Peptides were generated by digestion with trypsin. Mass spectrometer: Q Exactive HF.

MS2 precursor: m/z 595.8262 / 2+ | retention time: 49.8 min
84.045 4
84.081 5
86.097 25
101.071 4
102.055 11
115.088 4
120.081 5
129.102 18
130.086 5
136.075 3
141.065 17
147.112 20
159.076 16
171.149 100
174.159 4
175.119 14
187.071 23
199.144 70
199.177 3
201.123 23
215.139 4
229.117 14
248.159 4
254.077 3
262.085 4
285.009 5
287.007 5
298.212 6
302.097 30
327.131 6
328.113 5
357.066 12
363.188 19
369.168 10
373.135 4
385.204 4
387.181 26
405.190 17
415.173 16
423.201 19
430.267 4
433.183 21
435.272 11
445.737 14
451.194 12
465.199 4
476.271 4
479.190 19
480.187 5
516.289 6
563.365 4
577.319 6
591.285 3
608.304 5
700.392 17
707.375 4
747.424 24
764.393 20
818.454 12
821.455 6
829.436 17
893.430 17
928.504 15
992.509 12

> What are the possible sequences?
VVVEGVNM[Oxidation]VTK
Confidence in the match: high

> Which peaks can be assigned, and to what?
| m/z | ion |
|---|---|
| 147.112 | y(1) |
| 248.159 | y(2) |
| 608.304 | y(5) |
| 707.375 | y(6) |
| 764.393 | y(7) |
| 893.430 | y(8) |
| 992.509 | y(9) |
| 199.144 | b(2) |
| 298.212 | b(3) |
| 129.102 | y(1)-H2O |
| 130.086 | y(1)-NH3 |
| 430.267 | y(4)-CH4SO |
| 591.285 | y(5)-NH3 |
| 700.392 | y(7)-CH4SO |
| 829.436 | y(8)-CH4SO |
| 928.504 | y(9)-CH4SO |
| 171.149 | a(2) |
| 385.204 | internal VVEG |
| 84.045 | imm E-H2O |
| 84.081 | imm K-NH3 |
| 102.055 | imm E |

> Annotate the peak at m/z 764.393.
Assignment for m/z 764.393: y(7), i.e. the last 7 residues (GVNMVTK), charge 1+.

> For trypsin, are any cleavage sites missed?
No missed sites.

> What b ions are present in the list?
b2 and b3.

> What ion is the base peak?
m/z 171.149: a(2), the first 2 residues (VV), charge 1+, minus CO.